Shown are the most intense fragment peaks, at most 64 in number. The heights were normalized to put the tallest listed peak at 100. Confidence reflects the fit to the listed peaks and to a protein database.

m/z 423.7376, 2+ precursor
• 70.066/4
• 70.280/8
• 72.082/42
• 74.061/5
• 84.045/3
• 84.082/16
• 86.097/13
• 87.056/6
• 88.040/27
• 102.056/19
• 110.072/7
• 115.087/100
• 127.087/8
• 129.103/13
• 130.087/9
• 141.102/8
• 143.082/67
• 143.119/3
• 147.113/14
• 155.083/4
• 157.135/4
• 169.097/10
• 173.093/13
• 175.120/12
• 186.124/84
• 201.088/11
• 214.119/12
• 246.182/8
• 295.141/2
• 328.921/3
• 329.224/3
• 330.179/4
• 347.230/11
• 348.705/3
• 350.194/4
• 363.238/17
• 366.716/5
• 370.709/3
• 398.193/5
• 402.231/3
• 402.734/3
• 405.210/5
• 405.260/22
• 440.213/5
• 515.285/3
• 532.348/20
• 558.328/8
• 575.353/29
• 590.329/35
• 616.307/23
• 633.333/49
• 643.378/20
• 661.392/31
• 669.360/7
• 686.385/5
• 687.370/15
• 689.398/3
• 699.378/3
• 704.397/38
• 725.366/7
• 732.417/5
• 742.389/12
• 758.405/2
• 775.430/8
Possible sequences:
#1 AAEGK(+43.01)TVK	90%
Mods: carbamylation on K5
Precursor error: -0.0 ppm
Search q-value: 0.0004
Order not shown by the fragments: G4-K5
Peak assignments: 147.113 (y1 +K); 246.182 (y2 +V); 347.230 (y3 +T); 575.353 (y5 +GK(+43.01)); 704.397 (y6 +E); 775.430 (y7 +A); 143.082 (b2 +AA); 129.103 (y1-H2O); 130.087 (y1-NH3); 558.328 (y5-NH3); 686.385 (y6-H2O); 687.370 (y6-NH3); 758.405 (y7-NH3); 115.087 (a2); 330.179 (internal-GK(+43.01)T); 72.082 (Imm-V); 74.061 (Imm-T); 84.045 (Imm-E-H2O); 84.082 (Imm-K-NH3); 102.056 (Imm-E)

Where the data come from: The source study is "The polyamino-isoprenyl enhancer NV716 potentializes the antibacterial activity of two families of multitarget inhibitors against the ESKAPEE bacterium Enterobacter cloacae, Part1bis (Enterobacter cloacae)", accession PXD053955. The analysed material came from Enterobacter cloacae. Sample conditions: strain: ATCC 23355; material: cell lysate; extract: streptavidin enrichment of click-labelled proteins. Digestion of the proteins employed trypsin. Tandem mass spectra were obtained on Q Exactive Plus. Fragment peaks have been charge-reduced to 1+ wherever their charge could be determined.